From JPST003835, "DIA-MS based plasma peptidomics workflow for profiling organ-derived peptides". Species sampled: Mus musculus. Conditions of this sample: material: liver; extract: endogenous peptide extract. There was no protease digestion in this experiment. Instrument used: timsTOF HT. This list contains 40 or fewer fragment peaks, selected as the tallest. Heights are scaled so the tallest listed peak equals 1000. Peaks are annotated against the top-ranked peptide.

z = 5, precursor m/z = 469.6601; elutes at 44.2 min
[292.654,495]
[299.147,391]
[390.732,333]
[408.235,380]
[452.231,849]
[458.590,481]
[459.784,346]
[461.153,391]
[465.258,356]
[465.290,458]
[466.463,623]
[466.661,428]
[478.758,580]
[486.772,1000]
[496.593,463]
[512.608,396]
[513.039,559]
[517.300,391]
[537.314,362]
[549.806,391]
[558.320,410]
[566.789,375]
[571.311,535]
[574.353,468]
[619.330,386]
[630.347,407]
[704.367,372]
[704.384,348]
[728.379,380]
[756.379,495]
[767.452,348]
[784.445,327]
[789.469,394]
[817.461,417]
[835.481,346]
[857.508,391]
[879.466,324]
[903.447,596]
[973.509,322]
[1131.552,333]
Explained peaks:
b7++: 452.23
y8++: 486.77
b12+++: 496.59
a6: 728.38
b6: 756.38
y7: 857.51
b7: 903.45
b9: 1131.55
Assignment: HARVYEFLDKLDVVRSFLH (probable, 90%)
Modifications: none; Elemental formula: C109H166N30O28; Precursor mass error: +6.5 ppm; Share of listed intensity explained: 26%; Cleavages seen: 5 of 18; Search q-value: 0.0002; Source protein: 26S proteasome non-ATPase regulatory subunit 3 (Psmd3, P14685); Protein's organism: Mus musculus; Precursor neutral mass: 2343.264 Da; Order not shown by the fragments: H1-E6, L8-D9, K10-L11, V13-H19